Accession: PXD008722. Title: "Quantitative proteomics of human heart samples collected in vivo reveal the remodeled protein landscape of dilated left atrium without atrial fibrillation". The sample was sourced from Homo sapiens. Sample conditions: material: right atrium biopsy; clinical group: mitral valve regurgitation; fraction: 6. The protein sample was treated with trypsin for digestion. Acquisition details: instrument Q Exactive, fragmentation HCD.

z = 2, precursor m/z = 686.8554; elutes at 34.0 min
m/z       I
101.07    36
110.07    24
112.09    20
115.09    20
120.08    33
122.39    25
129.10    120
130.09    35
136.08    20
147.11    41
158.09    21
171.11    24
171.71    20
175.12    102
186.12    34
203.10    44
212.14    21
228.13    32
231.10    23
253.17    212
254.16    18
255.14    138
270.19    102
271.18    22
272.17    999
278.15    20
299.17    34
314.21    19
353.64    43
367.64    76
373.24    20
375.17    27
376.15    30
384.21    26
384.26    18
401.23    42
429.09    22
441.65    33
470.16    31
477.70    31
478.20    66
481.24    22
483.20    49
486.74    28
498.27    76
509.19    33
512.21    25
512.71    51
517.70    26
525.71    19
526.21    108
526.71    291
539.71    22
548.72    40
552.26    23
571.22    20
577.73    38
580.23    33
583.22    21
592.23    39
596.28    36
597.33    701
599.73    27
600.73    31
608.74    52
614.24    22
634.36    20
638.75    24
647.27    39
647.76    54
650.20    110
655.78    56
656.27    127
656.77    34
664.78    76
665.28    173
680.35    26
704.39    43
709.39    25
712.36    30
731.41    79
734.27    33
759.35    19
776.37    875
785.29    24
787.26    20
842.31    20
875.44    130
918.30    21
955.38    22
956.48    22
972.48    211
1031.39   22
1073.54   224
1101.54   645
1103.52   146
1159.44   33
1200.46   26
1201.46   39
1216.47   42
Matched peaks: 272.17 [y2], 776.37 [b6], 597.33 [y5], 1101.54 [b9], 1073.54 [a9], 253.17 [b2-17], 972.48 [y8], 1103.52 [y9], 255.14 [y2-17], 875.44 [b7], 175.12 [y1], 270.19 [b2], 498.27 [y4], 401.23 [b3], 299.17 [y5^2+], 712.36 [y6], 376.15 [int. PYD], 384.21 [b3-17], 552.26 [y9^2+], 481.24 [y4-17], 158.09 [y1-17], 112.09 [immonium R-17], 373.24 [a3], 136.08 [immonium Y], 759.35 [b6-17], 254.16 [y2-18]
Interpretation: LRMPYDVPEPR 99%
Modifications: none; Formula: C61H97N17O17S; Calculated mass: 1371.6969 Da; Error: -0.5 ppm; Intensity explained: 61%; Bonds covered: 7 of 10; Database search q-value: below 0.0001; Protein: Titin (TTN, Q8WZ42); Protein positions: 32895-32905; Species: Homo sapiens; Measured neutral mass: 1371.696 Da; Stretches of unproven order: L1-R2, P4-Y5, P8-E9